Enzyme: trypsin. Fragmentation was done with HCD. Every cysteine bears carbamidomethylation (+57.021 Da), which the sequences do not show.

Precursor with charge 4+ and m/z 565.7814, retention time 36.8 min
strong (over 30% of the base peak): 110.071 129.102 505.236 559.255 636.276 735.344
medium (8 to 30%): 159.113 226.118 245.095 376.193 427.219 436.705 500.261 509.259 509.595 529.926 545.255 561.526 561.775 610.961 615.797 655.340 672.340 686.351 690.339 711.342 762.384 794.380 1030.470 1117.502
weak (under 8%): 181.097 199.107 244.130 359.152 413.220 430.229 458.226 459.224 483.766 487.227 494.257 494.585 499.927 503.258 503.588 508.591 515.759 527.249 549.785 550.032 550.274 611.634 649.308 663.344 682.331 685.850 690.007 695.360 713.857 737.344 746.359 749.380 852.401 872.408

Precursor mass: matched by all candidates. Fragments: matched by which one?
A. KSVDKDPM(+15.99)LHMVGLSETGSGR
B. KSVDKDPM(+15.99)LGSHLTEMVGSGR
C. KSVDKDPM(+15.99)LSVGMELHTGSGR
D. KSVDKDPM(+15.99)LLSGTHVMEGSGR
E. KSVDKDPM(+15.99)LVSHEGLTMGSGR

D, sequence KSVDKDPM(+15.99)LLSGTHVMEGSGR.

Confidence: secure
Peak assignments: 376.193 y4, 505.236 y5, 636.276 y6, 735.344 y7, 872.408 y8, 436.705 y8 2+, 487.227 y9 2+, 1030.470 y10, 1117.502 y11, 559.255 y11 2+, 615.797 y12 2+, 672.340 y13 2+, 794.380 y15 2+, 529.926 y15 3+, 610.961 y17 3+, 649.308 y18 3+, 682.331 y19 3+, 711.342 y20 3+, 430.229 b4, 459.224 b8 2+, 515.759 b9 2+, 509.259 b14 3+, 737.344 y14-NH3 2+, 762.384 y15-CH4SO 2+, 199.107 b2-NH3, 655.340 b6-H2O, 685.850 b13-H2O 2+, 549.785 parent-CH4SO 4+, 561.526 parent-NH3 4+, 244.130 int DK, 245.095 int PM(+15.99), 359.152 int DKD, 458.226 int VDKD, 110.071 immonium H, 509.595 b14 3+ isotope, 550.032 parent-CH4SO 4+ isotope, 561.775 parent-NH3 4+ isotope, 686.351 b13-H2O 2+ isotope